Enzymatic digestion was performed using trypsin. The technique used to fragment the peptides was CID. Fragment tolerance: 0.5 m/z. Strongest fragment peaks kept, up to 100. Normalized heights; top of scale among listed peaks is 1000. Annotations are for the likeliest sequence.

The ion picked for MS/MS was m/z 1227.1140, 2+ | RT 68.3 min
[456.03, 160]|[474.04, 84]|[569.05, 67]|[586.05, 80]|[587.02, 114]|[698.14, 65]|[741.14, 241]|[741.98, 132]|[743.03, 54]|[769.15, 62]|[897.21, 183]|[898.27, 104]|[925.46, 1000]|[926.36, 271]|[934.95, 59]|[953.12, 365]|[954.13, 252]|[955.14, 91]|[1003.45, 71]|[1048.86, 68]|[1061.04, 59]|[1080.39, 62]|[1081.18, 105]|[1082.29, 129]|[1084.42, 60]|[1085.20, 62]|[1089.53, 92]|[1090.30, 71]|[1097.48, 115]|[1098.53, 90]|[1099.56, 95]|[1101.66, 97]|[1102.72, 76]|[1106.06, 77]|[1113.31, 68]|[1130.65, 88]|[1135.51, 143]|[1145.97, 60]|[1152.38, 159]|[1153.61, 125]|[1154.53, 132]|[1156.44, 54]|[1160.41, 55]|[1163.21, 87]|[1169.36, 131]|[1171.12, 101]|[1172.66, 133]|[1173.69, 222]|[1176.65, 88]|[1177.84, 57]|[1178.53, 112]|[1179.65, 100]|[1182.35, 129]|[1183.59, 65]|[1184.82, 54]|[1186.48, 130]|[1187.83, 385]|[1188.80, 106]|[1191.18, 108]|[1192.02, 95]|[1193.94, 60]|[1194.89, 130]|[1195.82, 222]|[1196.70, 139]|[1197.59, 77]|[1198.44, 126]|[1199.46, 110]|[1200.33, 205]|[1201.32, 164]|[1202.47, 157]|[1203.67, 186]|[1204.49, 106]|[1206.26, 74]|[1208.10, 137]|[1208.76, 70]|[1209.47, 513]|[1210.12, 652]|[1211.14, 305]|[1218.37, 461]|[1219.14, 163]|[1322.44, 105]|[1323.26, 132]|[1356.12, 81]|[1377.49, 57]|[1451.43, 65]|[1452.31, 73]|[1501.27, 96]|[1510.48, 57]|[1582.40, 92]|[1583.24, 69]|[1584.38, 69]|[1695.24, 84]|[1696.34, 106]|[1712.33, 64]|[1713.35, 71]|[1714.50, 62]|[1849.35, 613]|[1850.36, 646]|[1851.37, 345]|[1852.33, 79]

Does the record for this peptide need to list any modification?
The answer is yes: carbamidomethylation on C20.

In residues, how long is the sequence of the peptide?
Peptide length = 22 residues.

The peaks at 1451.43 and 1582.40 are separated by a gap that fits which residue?
The observed gap, 130.97, agrees with the residue mass of methionine (M), 131.04.

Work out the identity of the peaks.
y8 (953.12), y9 (1081.18), y10 (1152.38), y12 (1322.44), y13 (1451.43), y14 (1582.40), y17^2 (925.46), y20^2 (1089.53), y21^2 (1163.21), y20-H2O^2 (1080.39), b4-NH3 (474.04), b5-H2O (586.05), b5-NH3 (587.02), b10-H2O (1113.31), a11 (1160.41), y6 or b7-NH3 (741.14), prec-H2O^2 (1218.37), y8+i (954.13), y13+i (1452.31), y14+i (1583.24)

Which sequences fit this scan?
QFNTIPGLMEGLAKPDYATC[+57.0215]VK, 99%

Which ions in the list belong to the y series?
y8, y9, y10, y12, y13, y14, y17, y20 and y21.

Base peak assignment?
The peak at m/z 925.46 comes from y17^2, that is, the last 17 residues (PGLMEGLAKPDYATCVK), charge 2+.